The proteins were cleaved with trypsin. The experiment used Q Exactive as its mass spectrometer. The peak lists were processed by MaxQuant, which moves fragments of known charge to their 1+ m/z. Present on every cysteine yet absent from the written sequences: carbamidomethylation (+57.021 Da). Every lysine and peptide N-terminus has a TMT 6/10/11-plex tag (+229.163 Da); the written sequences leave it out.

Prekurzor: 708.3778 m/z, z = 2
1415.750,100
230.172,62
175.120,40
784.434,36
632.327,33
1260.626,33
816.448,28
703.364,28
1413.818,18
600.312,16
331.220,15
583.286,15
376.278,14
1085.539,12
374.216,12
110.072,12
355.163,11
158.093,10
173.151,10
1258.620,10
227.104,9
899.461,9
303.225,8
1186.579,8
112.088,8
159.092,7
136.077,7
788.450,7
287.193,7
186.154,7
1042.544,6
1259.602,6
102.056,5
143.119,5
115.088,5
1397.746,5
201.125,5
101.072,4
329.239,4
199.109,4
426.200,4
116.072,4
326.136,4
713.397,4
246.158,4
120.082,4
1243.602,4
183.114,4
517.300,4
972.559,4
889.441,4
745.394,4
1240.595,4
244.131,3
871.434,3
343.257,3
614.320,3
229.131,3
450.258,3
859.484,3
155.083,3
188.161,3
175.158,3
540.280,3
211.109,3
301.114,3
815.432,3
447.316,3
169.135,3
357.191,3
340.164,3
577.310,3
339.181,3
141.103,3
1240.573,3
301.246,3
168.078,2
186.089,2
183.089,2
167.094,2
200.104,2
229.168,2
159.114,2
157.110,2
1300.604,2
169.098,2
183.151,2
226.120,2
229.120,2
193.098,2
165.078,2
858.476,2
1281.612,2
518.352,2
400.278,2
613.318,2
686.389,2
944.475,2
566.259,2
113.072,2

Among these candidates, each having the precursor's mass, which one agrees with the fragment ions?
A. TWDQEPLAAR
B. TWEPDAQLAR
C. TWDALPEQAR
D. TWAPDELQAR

Answer: C, TWDALPEQAR. Matched fragment ions of the b and y series: 9 for A, 6 for B, 14 for C and 8 for D.

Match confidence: very strong, 99%
Labelled peaks:
101.07,imm Q
102.06,imm E
112.09,imm R-NH3
157.11,y1-H2O
158.09,y1-NH3
159.09,imm W
175.12,y1
229.13,y2-NH3
230.17,intact tag
246.16,y2
303.23,a1
331.22,b1
355.16,PEQ internal
357.19,y3-NH3
374.22,y3
426.20,PEQA internal
517.30,b2
583.29,y5-NH3
600.31,y5
614.32,b3-H2O
632.33,b3
703.36,b4
713.40,y6
784.43,y7
788.45,a5
816.45,b5
899.46,y8
1042.54,b7
1085.54,y9
1415.75,p